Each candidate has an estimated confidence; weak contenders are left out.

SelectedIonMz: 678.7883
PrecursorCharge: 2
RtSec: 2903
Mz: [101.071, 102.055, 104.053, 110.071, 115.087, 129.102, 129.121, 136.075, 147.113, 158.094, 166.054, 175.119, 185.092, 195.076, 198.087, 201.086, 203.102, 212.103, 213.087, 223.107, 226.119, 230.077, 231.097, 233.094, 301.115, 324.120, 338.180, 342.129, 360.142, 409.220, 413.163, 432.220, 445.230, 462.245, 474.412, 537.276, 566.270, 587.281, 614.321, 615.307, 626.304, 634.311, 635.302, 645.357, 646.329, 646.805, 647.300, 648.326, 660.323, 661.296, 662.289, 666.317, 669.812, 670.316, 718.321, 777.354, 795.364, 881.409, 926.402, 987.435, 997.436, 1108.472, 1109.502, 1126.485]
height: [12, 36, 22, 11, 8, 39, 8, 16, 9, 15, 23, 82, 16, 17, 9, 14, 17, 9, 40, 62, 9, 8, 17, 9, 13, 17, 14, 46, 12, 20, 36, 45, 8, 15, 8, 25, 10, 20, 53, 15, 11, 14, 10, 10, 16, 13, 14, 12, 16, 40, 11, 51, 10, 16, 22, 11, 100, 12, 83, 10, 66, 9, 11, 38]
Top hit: ETEAMEEQAYR
Estimated confidence: 99%
Modified residues: none
Monoisotopic mass: 1355.5663 Da
Precursor error: -3.2 ppm
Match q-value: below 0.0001
Order not shown by the fragments: E1-T2
Peaks accounted for:
795.364: y6
926.402: y7
175.119: y1
997.436: y8
666.317: y5
342.129: b3-H2O
213.087: b2-H2O
1126.485: y9
413.163: b4-H2O
102.055: a1
537.276: y4
104.053: M immonium
409.220: y3
231.097: b2
203.102: a2
136.075: Y immonium
158.094: y1-NH3
201.086: int(EA)
338.180: y2
360.142: b3
101.071: Q immonium
777.354: y6-H2O
1108.472: y9-H2O

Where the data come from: A ground-truth metaproteomics dataset built to benchmark statistical methods for differential protein abundance. Six microbes were grown in biological quadruplicate under one or two conditions (temperature, light, medium, or closely related strains) and their peptides were mixed at defined ratios into three background matrices (mouse feces, sterile corn root, gnotobiotic mouse feces), giving 13 mixes of different complexity in quadruplicate; pure cultures were also measured. Cleavage enzyme: trypsin. Data were collected with HCD fragmentation on Orbitrap Exploris 480.